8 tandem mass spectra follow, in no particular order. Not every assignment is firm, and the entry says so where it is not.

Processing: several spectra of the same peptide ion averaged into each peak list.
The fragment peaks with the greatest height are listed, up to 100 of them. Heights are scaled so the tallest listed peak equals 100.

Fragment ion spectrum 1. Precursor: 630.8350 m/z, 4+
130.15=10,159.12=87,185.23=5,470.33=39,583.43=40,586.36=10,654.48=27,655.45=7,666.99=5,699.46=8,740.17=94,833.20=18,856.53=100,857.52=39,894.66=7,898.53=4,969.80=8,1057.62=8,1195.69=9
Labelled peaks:
y1-NH3+: 130.15
imm. W: 159.12
b4+: 470.33
b5+: 583.43
b6+: 654.48
y13++: 740.17
y14++: 833.20
b8+: 856.53
b8+ iso1: 857.52
y17++: 969.80
Hits:
- RAEIIASDWPMGHYLQALALHK 60%

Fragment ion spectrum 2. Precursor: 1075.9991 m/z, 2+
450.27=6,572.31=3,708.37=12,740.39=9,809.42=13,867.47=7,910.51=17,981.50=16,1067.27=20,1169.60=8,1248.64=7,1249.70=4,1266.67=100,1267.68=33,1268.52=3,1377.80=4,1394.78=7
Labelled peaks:
y7+: 708.37
b8-NH3+: 740.39
y8+: 809.42
b9-H2O+: 867.47
y9+: 910.51
y10+: 981.50
p-H2O++: 1067.27
y12+: 1169.60
y13-H2O+: 1248.64
y13+: 1266.67
y13+ iso1: 1267.68
y14-NH3+: 1377.80
y14+: 1394.78
Hits:
- QANATN[Deamidated]GVQPSTATTSQGSSSR 65%
- QAN[Deamidated]ATNGVQPSTATTSQGSSSR 15%
- Q[Deamidated]ANATNGVQPSTATTSQGSSSR 10%
Localization is not certain.

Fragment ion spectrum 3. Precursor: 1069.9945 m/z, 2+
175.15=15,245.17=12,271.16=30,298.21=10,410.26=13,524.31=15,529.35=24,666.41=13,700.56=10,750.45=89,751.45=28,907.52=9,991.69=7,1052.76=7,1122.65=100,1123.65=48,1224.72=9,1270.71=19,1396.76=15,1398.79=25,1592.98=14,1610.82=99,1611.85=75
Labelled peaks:
y1+: 175.15
y2-NH3+: 245.17
y4+: 524.31
b4+: 529.35
y6+: 750.45
y6+ iso1: 751.45
y9+: 1122.65
y9+ iso1: 1123.65
y11+: 1398.79
y13+: 1610.82
y13+ iso1: 1611.85
Hits:
- NVEWPDEFPFKPEDFSR 90%
PTMs: none

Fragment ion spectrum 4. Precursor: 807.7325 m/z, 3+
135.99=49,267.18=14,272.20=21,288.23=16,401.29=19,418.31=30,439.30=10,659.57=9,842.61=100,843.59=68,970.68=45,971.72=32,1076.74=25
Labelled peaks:
imm. Y: 135.99
b3+: 272.20
b4-H2O+ or y4-NH3+: 401.29
y4+: 418.31
y8+: 842.61
y8+ iso1: 843.59
y9+: 970.68
y9+ iso1: 971.72
Hits:
- LGTM[Oxidation]FGC[Carbamidomethyl]DYYNIKPDLVSLAK 60%

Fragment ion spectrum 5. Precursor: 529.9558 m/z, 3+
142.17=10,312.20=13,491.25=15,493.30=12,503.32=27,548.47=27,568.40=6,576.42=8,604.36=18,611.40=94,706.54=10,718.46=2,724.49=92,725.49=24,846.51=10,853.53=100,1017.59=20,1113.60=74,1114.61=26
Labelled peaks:
y2+: 312.20
y4-NH3+: 493.30
y9-H2O++: 548.47
y5+: 611.40
y6-H2O+: 706.54
b6-NH3+: 718.46
y6+: 724.49
y6+ iso1: 725.49
b7-H2O+: 846.51
y7+: 853.53
y9+: 1113.60
y9+ iso1: 1114.61
Hits:
- LFLTPYELTPTHR 90%
PTMs: none

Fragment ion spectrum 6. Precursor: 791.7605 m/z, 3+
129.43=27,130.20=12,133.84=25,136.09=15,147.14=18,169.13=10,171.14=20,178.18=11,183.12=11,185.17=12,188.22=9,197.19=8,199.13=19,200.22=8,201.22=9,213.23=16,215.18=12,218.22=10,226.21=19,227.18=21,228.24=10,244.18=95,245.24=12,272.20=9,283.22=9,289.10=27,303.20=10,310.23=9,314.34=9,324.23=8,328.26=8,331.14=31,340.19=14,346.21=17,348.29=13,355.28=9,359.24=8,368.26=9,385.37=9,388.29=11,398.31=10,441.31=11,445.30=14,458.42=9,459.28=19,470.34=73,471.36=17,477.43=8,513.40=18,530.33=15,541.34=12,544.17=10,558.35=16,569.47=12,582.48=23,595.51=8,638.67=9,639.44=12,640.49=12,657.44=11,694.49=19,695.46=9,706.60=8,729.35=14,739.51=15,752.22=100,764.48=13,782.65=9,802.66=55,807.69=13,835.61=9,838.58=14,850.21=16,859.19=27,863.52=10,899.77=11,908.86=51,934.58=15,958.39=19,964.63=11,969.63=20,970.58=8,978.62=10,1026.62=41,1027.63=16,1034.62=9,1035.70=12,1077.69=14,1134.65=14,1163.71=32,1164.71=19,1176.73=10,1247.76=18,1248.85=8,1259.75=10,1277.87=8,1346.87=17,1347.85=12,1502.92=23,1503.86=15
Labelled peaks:
y1+: 147.14
b2+: 171.14
y2-H2O+: 226.21
y2-NH3+: 227.18
y2+: 244.18
a3+: 303.20
b3+: 331.14
y3-H2O+: 355.28
b4+: 459.28
y4+: 470.34
y4+ iso1: 471.36
a5+: 530.33
b5-NH3+: 541.34
b5+: 558.35
y5+: 569.47
y11++: 582.48
b6+: 657.44
y7+: 739.51
y14++: 752.22
y15++: 802.66
y8+: 838.58
y17++: 908.86
y18++: 958.39
y9+: 969.63
y9+ iso1: 970.58
y10+: 1026.62
y10+ iso1: 1027.63
y11+: 1163.71
y11+ iso1: 1164.71
y12-NH3+: 1259.75
y14+: 1502.92
y14+ iso1: 1503.86
Hits:
- LGC[Carbamidomethyl]QVVLTPELHGMVVAVPEPK 99%
PTMs: carbamidomethylation on C3

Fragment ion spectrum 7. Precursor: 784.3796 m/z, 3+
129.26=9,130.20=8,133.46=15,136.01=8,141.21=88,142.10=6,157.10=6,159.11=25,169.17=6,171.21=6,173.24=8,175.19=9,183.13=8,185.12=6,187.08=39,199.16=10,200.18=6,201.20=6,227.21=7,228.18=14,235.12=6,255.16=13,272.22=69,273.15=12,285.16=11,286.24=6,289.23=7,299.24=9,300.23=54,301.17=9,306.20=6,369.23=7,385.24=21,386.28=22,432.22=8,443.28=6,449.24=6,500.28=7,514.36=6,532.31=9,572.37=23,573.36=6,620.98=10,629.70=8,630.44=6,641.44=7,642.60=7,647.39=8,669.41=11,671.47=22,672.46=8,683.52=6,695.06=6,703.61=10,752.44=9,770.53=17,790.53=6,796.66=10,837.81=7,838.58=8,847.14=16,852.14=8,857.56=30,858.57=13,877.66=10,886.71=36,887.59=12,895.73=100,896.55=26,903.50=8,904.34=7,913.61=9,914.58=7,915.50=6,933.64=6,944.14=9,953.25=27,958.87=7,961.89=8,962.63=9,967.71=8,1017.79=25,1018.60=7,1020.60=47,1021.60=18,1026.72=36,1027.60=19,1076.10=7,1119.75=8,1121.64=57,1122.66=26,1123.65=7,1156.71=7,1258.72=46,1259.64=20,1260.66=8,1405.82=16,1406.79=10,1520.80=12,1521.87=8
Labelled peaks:
imm. Y: 136.01
y1-H2O+: 157.10
imm. W: 159.11
y1+: 175.19
y2-NH3+: 255.16
y2+: 272.22
b2+: 300.23
y3-NH3+: 369.23
y3+: 386.28
y4+: 572.37
y4+ iso1: 573.36
y10-H2O++: 620.98
b5-H2O+: 641.44
y5+: 671.47
y5+ iso1: 672.46
y11++: 703.61
y6+: 770.53
y13++: 796.66
y14++: 847.14
y7+: 857.56
y7+ iso1: 858.57
y15-H2O++: 886.71
y15++: 895.73
y16-H2O++: 944.14
y16++: 953.25
y17-H2O++: 1017.79
y8+: 1020.60
y8+ iso1: 1021.60
y17++: 1026.72
y18++: 1119.75
y9+: 1121.64
y9+ iso1: 1122.66
y10+: 1258.72
y10+ iso1: 1259.64
y11+: 1405.82
y11+ iso1: 1406.79
y12+: 1520.80
y12+ iso1: 1521.87
Hits:
- LWFDPTADFHTYSVVWNPR 99%
PTMs: none

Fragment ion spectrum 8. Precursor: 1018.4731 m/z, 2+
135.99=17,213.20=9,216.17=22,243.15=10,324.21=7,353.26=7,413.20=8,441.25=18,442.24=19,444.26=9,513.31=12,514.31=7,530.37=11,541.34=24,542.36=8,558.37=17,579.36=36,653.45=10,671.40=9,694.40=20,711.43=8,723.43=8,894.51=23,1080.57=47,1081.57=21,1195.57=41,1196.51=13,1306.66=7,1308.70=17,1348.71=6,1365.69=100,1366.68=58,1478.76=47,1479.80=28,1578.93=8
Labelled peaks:
b2+: 216.17
b5-H2O+: 441.25
b5-NH3+: 442.24
a6+: 530.37
b6-NH3+: 541.34
b6-NH3+ iso1: 542.36
b6+: 558.37
y5+: 579.36
b7-H2O+: 653.45
b7+: 671.40
y6+: 694.40
b8-NH3+: 711.43
y8+: 894.51
y9+: 1080.57
y9+ iso1: 1081.57
y10+: 1195.57
y10+ iso1: 1196.51
y11+: 1308.70
y12-NH3+: 1348.71
y12+: 1365.69
y12+ iso1: 1366.68
y13+: 1478.76
y13+ iso1: 1479.80
Hits:
- NTGADVIGLDWTVDMTDGR 99%
PTMs: none

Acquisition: Biological source: Zea mays. Fragmentation: HCD. Low-resolution MS/MS; allow 0.5 m/z on fragment masses.